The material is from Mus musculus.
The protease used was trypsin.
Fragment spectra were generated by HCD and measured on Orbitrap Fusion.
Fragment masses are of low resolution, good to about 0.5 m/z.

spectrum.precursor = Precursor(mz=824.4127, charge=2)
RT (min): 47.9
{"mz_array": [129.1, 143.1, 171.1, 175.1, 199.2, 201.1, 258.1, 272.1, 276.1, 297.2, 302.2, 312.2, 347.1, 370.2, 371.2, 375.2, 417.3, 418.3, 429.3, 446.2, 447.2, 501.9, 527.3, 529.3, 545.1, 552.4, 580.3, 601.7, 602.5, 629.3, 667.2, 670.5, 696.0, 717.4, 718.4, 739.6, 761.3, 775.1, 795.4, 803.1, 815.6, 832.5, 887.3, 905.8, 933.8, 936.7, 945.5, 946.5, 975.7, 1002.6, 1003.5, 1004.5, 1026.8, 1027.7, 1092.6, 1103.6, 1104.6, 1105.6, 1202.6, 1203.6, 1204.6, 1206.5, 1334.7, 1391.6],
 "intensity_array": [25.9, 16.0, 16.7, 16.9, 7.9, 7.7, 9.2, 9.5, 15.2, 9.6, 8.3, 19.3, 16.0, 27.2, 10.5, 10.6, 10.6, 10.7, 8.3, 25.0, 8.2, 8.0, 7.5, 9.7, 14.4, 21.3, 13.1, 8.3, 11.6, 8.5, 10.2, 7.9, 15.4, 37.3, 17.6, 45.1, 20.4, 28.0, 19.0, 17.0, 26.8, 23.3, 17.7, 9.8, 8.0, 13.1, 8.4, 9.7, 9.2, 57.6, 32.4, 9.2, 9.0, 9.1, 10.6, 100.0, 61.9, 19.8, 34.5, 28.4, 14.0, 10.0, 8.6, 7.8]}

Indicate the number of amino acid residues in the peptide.
Residue count: 15.

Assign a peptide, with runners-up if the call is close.
VASGMVTGLDHYIER
Confidence: confident
Competing matches: none found

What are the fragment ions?
* 143.1 = a2
* 171.1 = b2
* 175.1 = y1
* 258.1 = b3
* 297.2 = b4-H2O
* 417.3 = y3
* 418.3 = a5
* 446.2 = b5
* 447.2 = b5 isotope
* 501.9 = y8^2+
* 527.3 = b6-H2O
* 552.4 = y9^2+
* 580.3 = y4
* 696.0 = y12^2+
* 717.4 = y5
* 718.4 = y5 isotope
* 739.6 = y13^2+
* 775.1 = y14^2+
* 815.6 = p-H2O^2+
* 832.5 = y6
* 945.5 = y7
* 1002.6 = y8
* 1003.5 = y8 isotope
* 1103.6 = y9
* 1104.6 = y9 isotope
* 1202.6 = y10
* 1203.6 = y10 isotope

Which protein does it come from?
KN motif and ankyrin repeat domains 1 (Kank1, E9Q238), residues 821 to 835 (not unique: other genes encoding it, 1).

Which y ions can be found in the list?
y1, y3, y4, y5, y6, y7, y8, y9, y10, y12, y13 and y14.